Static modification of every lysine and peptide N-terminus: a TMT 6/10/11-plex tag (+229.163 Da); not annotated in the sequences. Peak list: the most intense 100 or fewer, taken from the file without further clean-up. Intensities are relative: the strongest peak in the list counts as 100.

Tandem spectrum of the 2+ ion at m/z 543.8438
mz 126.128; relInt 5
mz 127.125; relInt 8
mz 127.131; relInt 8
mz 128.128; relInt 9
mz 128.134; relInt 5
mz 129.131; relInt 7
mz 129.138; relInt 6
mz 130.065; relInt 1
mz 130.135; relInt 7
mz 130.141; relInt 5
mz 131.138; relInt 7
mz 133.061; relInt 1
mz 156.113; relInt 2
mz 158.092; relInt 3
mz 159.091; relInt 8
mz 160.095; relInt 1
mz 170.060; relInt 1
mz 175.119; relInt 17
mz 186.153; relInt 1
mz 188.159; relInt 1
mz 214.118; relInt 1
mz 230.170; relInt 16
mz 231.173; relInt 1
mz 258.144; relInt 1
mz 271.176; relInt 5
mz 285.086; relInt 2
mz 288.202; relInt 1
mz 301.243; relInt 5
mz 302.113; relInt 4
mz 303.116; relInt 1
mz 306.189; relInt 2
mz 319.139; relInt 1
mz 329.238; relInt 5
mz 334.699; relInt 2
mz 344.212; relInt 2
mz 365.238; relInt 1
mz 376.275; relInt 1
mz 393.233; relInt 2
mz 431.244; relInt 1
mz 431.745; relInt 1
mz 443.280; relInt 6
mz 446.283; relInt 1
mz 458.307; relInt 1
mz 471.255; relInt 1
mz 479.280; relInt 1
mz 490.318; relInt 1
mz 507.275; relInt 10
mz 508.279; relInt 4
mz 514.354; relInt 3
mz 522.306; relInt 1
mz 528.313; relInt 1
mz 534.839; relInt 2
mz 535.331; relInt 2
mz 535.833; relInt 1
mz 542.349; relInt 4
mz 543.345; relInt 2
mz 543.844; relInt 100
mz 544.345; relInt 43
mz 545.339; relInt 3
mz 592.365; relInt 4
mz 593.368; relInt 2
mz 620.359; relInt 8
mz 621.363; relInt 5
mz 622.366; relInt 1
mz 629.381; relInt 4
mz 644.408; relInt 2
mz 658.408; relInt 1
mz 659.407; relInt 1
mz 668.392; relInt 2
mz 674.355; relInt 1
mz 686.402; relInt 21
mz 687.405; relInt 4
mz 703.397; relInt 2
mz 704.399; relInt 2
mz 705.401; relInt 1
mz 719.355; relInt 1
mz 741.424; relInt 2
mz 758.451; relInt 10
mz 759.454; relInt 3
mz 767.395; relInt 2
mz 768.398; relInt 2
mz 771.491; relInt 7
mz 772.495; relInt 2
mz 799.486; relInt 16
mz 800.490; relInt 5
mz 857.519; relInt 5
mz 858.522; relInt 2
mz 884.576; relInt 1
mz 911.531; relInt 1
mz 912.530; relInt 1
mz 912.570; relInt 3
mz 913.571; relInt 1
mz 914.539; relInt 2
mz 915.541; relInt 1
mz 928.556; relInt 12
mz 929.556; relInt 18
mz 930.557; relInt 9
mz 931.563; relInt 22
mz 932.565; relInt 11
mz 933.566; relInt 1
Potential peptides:
1) VNVSGLLR [98%]
PTMs: only the fixed ones
Formula: C45[13C]4H88N13[15N]O13
Monoisotopic mass: 1085.6760 Da
Precursor error: -2.7 ppm
Matched intensity: 67%
Species: Drosophila melanogaster
What each peak is: {"126.128": "reporter ion", "127.125": "reporter ion", "127.131": "reporter ion", "128.128": "reporter ion", "128.134": "reporter ion", "129.131": "reporter ion", "129.138": "reporter ion", "130.135": "reporter ion", "130.141": "reporter ion", "131.138": "reporter ion", "158.092": "y1-NH3", "175.119": "y1", "214.118": "internal NV", "230.170": "intact tag", "231.173": "intact tag iso1", "258.144": "internal SGL", "271.176": "y2-NH3", "288.202": "y2", "301.243": "a1", "329.238": "b1", "443.280": "b2", "458.307": "y4", "514.354": "a3", "528.313": "y5-NH3", "534.839": "precursor-H2O^2", "535.331": "precursor-NH3^2", "535.833": "precursor-NH3^2 iso1", "543.844": "precursor^2", "544.345": "precursor^2 iso1", "629.381": "b4", "644.408": "y6", "658.408": "a5", "668.392": "b5-H2O", "686.402": "b5", "687.405": "b5 iso1", "741.424": "y7-NH3", "758.451": "y7", "759.454": "y7 iso1", "771.491": "a6", "772.495": "a6 iso1", "799.486": "b6", "800.490": "b6 iso1", "884.576": "a7", "912.570": "b7", "913.571": "b7 iso1"}

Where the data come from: Organism: Drosophila melanogaster. The sample: run type: fraction series; strain: w1118; material: thorax (skeletal muscle), male; mixed conditions: age 1 week and 8 weeks; fraction: 5. The digest was prepared with trypsin. These are HCD spectra acquired on Orbitrap Fusion.